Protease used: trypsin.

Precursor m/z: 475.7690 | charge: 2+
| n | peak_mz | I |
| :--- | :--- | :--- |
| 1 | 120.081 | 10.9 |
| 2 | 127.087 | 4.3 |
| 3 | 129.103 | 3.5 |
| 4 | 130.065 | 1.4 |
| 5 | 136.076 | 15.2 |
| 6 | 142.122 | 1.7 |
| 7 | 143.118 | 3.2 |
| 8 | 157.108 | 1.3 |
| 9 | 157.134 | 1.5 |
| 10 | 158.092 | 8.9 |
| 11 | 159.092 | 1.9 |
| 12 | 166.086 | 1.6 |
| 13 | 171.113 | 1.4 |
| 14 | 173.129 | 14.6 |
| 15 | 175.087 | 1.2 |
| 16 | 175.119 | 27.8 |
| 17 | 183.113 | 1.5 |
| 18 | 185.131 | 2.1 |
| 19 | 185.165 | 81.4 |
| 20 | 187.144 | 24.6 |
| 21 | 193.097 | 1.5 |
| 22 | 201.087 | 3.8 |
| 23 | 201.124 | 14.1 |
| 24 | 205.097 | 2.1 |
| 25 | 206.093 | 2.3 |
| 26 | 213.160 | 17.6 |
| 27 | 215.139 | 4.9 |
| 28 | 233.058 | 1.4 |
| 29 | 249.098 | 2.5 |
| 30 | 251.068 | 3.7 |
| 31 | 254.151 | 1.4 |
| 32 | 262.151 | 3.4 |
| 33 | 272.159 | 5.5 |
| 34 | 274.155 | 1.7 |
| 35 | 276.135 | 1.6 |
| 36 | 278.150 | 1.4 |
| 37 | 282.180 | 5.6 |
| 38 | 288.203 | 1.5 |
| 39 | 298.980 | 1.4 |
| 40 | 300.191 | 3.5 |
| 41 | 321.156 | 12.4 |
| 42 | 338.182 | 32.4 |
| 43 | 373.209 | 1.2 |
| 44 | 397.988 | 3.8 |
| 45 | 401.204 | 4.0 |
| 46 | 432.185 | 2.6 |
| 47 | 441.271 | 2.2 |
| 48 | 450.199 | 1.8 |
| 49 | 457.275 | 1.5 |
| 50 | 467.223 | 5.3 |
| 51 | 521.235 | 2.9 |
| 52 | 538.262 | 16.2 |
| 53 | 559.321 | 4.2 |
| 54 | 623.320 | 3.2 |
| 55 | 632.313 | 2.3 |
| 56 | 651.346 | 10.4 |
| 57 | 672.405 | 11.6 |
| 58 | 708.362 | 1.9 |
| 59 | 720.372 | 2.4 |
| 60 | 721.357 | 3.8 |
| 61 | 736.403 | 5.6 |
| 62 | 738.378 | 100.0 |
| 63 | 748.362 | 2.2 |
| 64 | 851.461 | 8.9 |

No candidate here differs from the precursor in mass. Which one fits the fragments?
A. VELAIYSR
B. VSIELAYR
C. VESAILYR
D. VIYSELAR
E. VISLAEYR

VISLAEYR, candidate E.

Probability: 99%
Fragment annotation: imm(Y) (136.076); y1-18 (157.108); y1-17 (158.092); IS-28 internal (173.129); y1 (175.119); IS-18 internal (183.113); a2 (185.165); AE internal (201.087); IS internal (201.124); b2 (213.160); SLA-18 internal (254.151); SLA internal (272.159); b3-18 (282.180); b3 (300.191); y2-17 (321.156); y2 (338.182); SLAE internal (401.204); y3-17 (450.199); y3 (467.223); y4-17 (521.235); y4 (538.262); y5 (651.346); y6-18 (720.372); y6-17 (721.357); y6 (738.378); y7 (851.461)